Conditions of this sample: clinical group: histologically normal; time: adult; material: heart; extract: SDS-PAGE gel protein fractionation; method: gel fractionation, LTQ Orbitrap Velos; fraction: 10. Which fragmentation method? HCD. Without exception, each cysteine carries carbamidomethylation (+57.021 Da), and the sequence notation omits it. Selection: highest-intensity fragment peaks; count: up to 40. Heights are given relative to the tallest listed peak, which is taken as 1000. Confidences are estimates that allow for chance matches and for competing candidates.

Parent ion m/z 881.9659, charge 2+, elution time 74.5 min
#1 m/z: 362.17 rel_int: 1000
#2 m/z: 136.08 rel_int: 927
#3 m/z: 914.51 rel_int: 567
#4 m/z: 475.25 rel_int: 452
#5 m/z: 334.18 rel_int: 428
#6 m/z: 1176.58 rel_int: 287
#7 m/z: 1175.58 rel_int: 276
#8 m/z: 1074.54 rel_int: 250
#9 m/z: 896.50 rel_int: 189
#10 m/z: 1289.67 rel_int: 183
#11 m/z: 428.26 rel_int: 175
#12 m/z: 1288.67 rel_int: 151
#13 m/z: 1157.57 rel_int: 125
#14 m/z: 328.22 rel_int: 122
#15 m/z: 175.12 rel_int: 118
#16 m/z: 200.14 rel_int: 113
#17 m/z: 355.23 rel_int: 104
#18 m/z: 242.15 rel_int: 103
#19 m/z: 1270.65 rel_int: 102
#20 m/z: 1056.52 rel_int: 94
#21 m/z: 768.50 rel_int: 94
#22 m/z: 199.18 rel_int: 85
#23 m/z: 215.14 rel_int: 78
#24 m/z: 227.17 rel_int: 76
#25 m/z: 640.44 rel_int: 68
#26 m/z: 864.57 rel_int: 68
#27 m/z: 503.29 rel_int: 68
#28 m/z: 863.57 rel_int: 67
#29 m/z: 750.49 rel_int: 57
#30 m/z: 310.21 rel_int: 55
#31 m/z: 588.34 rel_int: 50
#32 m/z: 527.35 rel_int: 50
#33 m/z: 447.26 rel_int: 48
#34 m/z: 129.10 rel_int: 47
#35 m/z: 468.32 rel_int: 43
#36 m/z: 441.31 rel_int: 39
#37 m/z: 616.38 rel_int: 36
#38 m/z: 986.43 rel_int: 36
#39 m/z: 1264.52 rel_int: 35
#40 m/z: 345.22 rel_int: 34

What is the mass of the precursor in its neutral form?
It is 1761.917 Da, since (m/z − 1.00728) × 2 gives that value.

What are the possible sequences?
(ac)-LGYVLTCPSNLGTGLR
Conf.: 99%

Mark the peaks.
| m/z | ion |
|---|---|
| 136.08 | imm(Y) |
| 175.12 | y(1) |
| 215.14 | internal LT |
| 345.22 | y(3) |
| 428.26 | y(4)-H2O |
| 447.26 | a(4) |
| 475.25 | b(4) |
| 503.29 | y(5) |
| 588.34 | b(5) |
| 616.38 | y(6) |
| 896.50 | y(9)-H2O |
| 914.51 | y(9) |
| 1056.52 | y(10)-H2O |
| 1074.54 | y(10) |
| 1157.57 | y(11)-H2O |
| 1175.58 | y(11) |
| 1176.58 | y(11)+i |
| 1270.65 | y(12)-H2O |
| 1288.67 | y(12) |
| 1289.67 | y(12)+i |

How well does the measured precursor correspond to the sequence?
Calculation gives m/z 881.9615, hence an error of +5.0 ppm.

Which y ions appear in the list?
y1, y3, y5, y6, y9, y10, y11 and y12.

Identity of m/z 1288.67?
m/z 1288.67 represents y(12), namely the last 12 residues (LTCPSNLGTGLR), charge 1+.